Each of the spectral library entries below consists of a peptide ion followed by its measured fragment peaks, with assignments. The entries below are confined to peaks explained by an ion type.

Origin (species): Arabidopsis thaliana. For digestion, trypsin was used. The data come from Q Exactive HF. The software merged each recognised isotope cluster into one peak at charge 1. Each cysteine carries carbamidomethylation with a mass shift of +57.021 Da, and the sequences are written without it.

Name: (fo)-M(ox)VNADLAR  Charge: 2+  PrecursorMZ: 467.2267
72.081	35	imm. V
86.097	100	imm. L/I
175.119	13	y1
176.038	11	b1
214.118	4	VN internal
246.156	4	y2
247.111	9	a2
359.238	7	y3
474.267	9	y4
545.302	12	y5
642.318	4	y6-NH3
659.346	21	y6
P(correct): 0.90